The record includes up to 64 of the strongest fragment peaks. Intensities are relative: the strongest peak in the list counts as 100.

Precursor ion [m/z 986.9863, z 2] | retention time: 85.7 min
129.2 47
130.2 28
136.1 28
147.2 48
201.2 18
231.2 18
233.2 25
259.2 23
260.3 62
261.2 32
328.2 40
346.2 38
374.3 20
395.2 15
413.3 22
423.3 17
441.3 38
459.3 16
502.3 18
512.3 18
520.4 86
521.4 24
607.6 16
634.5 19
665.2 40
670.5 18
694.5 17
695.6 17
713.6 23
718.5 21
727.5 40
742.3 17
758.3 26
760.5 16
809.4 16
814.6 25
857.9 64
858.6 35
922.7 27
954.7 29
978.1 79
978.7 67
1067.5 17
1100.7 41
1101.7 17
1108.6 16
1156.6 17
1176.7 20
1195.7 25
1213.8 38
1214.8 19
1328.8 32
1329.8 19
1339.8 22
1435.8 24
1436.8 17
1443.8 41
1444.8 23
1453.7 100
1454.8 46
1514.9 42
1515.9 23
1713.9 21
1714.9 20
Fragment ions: 147.2 = y_1, 260.3 = y_2, 423.3 = y_3, 520.4 = y_4, 634.5 = y_5, 1100.7 = y_8, 1213.8 = y_9, 607.6 = y_9^2, 1328.8 = y_10, 665.2 = y_10^2, 1443.8 = y_11, 1514.9 = y_12, 758.3 = y_12^2, 814.6 = y_13^2, 922.7 = y_15^2, 259.2 = b_2, 346.2 = b_3, 459.3 = b_4, 760.5 = b_7, 1176.7 = b_10, 1339.8 = b_11, 670.5 = b_11^2, 1453.7 = b_12, 727.5 = b_12^2, 1713.9 = b_14, 129.2 = y_1-H2O, 713.6 = y_11-H2O^2, 328.2 = b_3-H2O, 441.3 = b_4-H2O, 512.3 = b_5-H2O, 742.3 = b_7-H2O, 1435.8 = b_12-H2O, 231.2 = a_2, 502.3 = a_5 or y_4-H2O, 978.1 = parent-H2O^2, 136.1 = imm Y, 521.4 = y_4 13C, 1101.7 = y_8 13C, 1214.8 = y_9 13C, 1329.8 = y_10 13C, 1436.8 = b_12-H2O 13C, 1444.8 = y_11 13C, 1454.8 = b_12 13C, 1515.9 = y_12 13C
Proposed sequence: EESLADDLFRYNPYLK
Match confidence: 0.99
Modifications: none
Monoisotopic mass: 1971.9578 Da
Error: +0.1 ppm
Intensity explained: 73%
Protein match: Nibrin (NBN, O60934)
Protein positions: 736-751
Measured neutral mass: 1971.958 Da
Residues whose order the peaks leave open: F9-R10

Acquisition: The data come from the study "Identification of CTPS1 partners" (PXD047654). The sample analysed here came from Homo sapiens. Proteolytic enzyme: trypsin. Peptides were fragmented with HCD and the spectra were recorded on Orbitrap Fusion. Low-resolution MS/MS; allow 0.5 m/z on fragment masses.